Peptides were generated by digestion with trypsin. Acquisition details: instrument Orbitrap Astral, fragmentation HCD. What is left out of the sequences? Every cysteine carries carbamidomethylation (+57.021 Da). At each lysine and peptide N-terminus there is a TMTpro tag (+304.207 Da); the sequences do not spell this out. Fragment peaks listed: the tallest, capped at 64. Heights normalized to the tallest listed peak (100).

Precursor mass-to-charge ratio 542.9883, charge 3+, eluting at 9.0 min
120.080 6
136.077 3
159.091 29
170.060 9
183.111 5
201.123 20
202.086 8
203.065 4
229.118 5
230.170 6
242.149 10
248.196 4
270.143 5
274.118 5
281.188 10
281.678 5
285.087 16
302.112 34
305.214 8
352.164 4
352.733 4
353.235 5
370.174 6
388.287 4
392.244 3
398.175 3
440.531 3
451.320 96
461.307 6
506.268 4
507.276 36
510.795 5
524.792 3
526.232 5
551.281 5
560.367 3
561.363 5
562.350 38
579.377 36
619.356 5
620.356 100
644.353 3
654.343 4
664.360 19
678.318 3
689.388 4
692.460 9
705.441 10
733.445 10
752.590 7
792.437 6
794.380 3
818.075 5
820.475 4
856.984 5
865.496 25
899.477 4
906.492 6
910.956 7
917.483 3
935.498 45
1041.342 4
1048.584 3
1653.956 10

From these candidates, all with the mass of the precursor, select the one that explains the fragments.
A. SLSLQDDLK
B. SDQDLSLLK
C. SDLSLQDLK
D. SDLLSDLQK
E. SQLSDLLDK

SDLLSDLQK, listed as D.

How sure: high
Identified fragments: int. LS-H2O = 183.111 | int. LS = 201.123 | int. SD = 203.065 | int. DL = 229.118 | int. LQ = 242.149 | y2-NH3 2+ = 281.678 | cleaved tag = 305.214 | b1 = 392.244 | y1 = 451.320 | b2 = 507.276 | y2-NH3 = 562.350 | y2 = 579.377 | b3 = 620.356 | y3 = 692.460 | a4 = 705.441 | b4 = 733.445 | b5 = 820.475 | b6-H2O = 917.483 | b6 = 935.498 | b7 = 1048.584